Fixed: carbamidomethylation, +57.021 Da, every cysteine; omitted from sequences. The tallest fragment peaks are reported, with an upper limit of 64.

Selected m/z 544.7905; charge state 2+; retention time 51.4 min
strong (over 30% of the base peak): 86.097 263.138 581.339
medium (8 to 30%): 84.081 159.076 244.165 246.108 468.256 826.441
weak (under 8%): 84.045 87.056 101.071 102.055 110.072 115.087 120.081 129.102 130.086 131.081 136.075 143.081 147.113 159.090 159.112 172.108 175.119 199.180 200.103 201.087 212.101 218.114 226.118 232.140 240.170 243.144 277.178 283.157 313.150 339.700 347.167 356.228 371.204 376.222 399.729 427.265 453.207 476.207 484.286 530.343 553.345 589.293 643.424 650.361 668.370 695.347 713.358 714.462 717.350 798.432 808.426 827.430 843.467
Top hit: TGSPGAK[GG]IPF (0.50)
Peak labels: y2 263.138 | int. PGAK[GG]I 581.339 | immonium L/I 86.097 | b2 159.076 | int. PGAK[GG] 468.256 | b8 826.441 | b3 246.108 | immonium F 120.081 | b7 713.358 | int. K[GG]I 356.228 | int. AK[GG]I 427.265 | int. GAK[GG]I 484.286 | b7-H2O 695.347 | b8-H2O 808.426 | y7 843.467 | a3 218.114 | y3 376.222 | a2 131.081 | int. GAK[GG] 371.204 | int. PGA 226.118 | b6-H2O 453.207 | int. SPGA 313.150

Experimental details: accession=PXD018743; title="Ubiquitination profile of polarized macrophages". Taxon: Mus musculus. The sample: material: macrophages; treatment: vehicle (PBS); extract: K-ε-GG ubiquitin remnant peptide enrichment. The proteins underwent trypsin digestion. Measured on Q Exactive (HCD).